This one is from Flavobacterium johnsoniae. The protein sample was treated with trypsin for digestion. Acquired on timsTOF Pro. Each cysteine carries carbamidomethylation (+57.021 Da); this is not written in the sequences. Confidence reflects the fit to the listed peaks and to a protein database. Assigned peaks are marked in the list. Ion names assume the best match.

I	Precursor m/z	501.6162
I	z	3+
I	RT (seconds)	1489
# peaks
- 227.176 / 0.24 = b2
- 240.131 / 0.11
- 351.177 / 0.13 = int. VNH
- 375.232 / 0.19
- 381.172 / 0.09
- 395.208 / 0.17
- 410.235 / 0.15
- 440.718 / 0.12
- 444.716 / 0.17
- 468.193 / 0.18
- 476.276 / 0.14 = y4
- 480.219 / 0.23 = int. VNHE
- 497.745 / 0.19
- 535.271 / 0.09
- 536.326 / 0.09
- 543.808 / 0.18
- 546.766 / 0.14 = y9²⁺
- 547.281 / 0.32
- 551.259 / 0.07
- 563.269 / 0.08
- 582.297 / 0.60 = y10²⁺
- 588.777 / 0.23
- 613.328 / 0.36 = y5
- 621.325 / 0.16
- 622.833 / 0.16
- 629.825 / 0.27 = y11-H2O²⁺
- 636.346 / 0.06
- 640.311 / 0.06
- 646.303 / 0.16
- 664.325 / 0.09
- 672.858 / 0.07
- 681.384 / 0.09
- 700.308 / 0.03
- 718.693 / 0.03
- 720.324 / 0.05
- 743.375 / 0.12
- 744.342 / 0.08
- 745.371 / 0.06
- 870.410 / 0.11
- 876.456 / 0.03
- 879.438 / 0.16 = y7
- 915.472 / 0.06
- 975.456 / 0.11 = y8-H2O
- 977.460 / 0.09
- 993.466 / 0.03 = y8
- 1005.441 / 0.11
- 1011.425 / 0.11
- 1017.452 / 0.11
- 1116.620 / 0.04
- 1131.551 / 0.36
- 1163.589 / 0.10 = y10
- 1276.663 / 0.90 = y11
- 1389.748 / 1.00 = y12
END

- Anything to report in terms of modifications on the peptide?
  No, there is none to report.

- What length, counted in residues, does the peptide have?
  The peptide is 13 residues long.

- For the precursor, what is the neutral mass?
  1501.827 Da, where the mass equals 3 times (m/z − 1.00728).

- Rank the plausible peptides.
  ILLAVNHEHTVEK
Chance of being right: 0.99